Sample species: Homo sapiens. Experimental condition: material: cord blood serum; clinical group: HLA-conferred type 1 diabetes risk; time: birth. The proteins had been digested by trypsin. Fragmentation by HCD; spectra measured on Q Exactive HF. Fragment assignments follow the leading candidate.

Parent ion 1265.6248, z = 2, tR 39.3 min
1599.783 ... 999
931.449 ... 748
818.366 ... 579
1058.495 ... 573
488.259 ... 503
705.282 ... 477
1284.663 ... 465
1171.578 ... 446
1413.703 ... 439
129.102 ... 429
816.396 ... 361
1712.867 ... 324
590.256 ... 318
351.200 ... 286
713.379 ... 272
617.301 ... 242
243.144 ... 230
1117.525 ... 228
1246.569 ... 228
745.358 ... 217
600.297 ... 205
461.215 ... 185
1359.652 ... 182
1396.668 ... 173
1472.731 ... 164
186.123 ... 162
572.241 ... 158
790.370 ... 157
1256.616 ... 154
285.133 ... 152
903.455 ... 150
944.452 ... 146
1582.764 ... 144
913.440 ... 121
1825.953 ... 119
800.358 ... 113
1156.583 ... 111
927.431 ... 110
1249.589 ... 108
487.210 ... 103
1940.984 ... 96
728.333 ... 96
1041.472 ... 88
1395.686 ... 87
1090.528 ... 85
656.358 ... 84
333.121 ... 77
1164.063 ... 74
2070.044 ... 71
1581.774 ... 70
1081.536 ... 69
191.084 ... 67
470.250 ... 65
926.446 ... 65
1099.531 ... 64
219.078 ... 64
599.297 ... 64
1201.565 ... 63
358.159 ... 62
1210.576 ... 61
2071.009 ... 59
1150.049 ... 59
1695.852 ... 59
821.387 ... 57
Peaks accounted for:
* 129.102 = y1-H2O
* 186.123 = y2-H2O
* 191.084 = a2
* 219.078 = b2
* 243.144 = internal-GGK
* 285.133 = internal-HF
* 333.121 = b4
* 351.200 = y3
* 358.159 = internal-EDL
* 461.215 = b5
* 470.250 = y4-H2O
* 488.259 = y4
* 572.241 = b6-H2O
* 590.256 = b6
* 617.301 = y5
* 705.282 = b7
* 728.333 = y6-NH3
* 745.358 = y6
* 790.370 = a8
* 800.358 = b8-H2O
* 816.396 = y7
* 818.366 = b8
* 903.455 = a9
* 913.440 = b9-H2O
* 926.446 = y8-H2O
* 927.431 = y8-NH3
* 931.449 = b9
* 944.452 = y8
* 1041.472 = y9-NH3
* 1058.495 = y9
* 1090.528 = b19++
* 1117.525 = b10
* 1156.583 = y20++
* 1164.063 = b20++
* 1171.578 = y10
* 1246.569 = b11
* 1256.616 = prec-H2O++
* 1284.663 = y11
* 1359.652 = b12
* 1395.686 = y12-H2O
* 1396.668 = y12-NH3
* 1413.703 = y12
* 1472.731 = b13
* 1581.774 = y13-H2O
* 1582.764 = y13-NH3
* 1599.783 = y13
* 1695.852 = y14-NH3
* 1712.867 = y14
* 1825.953 = y15
* 1940.984 = y16
Peptide call: SMGGKEDLIWELLNQAQEHFGK - confident
PTMs: none
Calculated mass: 2529.2322 Da
Share of listed intensity explained: 90%
Cleavages seen: 18 of 21
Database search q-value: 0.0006
Protein match: Serotransferrin (TF, P02787)
Observed mass: 2529.235 Da
Order taken from the database: S1-M2, G21-K22